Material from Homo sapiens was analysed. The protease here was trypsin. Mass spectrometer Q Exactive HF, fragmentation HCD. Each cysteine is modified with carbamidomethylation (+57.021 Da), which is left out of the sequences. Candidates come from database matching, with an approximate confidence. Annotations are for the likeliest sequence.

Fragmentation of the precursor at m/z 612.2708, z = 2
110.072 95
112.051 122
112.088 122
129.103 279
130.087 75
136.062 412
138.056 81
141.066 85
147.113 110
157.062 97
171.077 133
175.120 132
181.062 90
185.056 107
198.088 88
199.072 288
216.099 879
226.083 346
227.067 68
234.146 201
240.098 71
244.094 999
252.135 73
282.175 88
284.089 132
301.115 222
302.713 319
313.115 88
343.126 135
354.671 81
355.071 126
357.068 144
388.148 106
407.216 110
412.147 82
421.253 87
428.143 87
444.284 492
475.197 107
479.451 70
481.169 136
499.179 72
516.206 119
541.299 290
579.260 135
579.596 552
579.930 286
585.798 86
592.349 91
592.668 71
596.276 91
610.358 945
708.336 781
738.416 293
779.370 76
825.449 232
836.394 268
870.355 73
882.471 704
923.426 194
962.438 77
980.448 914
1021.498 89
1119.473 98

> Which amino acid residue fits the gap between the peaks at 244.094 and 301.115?
The interval measures 57.021 and matches glycine (G), residue mass 57.021.

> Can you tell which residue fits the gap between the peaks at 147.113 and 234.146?
A difference of 87.033 is observed; it matches serine (S), residue mass 87.032.

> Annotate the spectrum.
129.103 y1-H2O
130.087 y1-NH3
147.113 y1
216.099 a2
226.083 b2-H2O
227.067 b2-NH3
234.146 y2
244.094 b2
284.089 b3-NH3
301.115 b3
354.671 y6++
388.148 b4
428.143 b5-NH3
444.284 y4
475.197 int PS(ph)PL
499.179 b6-NH3
516.206 b6
610.358 y6-H3PO4
708.336 y6
738.416 y8-H3PO4
779.370 y7
825.449 y9-H3PO4
836.394 y8
882.471 y10-H3PO4
923.426 y9
962.438 y10-H2O
980.448 y10

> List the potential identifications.
NEGSGAPS(ph)PLSK
P(correct): 99%

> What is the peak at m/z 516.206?
m/z 516.206 is labelled b6, which refers to the first 6 residues (NEGSGA), charge 1+.

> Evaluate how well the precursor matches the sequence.
+3.2 ppm, based on a calculated m/z of 612.2688.

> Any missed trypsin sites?
Count: 0.

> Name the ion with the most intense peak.
m/z 244.094 is due to b2, that is, the first 2 residues (NE), charge 1+.